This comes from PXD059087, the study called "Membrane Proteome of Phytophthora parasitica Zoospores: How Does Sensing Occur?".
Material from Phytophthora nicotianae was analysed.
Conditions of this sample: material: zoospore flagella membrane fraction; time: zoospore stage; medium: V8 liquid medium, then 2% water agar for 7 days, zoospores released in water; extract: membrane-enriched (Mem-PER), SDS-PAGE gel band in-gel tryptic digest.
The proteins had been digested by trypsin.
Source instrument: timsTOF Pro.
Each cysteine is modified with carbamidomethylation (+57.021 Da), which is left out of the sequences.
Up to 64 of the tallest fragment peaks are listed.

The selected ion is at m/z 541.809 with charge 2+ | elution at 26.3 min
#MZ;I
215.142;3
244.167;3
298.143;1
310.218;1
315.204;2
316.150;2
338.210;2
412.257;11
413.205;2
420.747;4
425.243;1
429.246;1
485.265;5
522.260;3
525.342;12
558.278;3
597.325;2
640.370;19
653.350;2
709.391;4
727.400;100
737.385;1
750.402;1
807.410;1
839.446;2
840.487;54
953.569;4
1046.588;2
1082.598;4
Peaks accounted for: 215.142 = a(2), 244.167 = y(2), 298.143 = ISD-H2O internal, 315.204 = y(3), 316.150 = ISD internal, 338.210 = b(3)-H2O, 412.257 = y(4), 413.205 = SDLP internal, 420.747 = y(8) 2+, 425.243 = b(4)-H2O, 525.342 = y(5), 558.278 = b(5), 640.370 = y(6), 653.350 = b(6)-H2O, 709.391 = y(7)-H2O, 727.400 = y(7), 750.402 = b(7)-H2O, 840.487 = y(8), 953.569 = y(9)
Matches: {"ELISDLPAPK": "99%"}
Modified residues: none; Chemical formula: C49H83N11O16; Matched intensity: 91%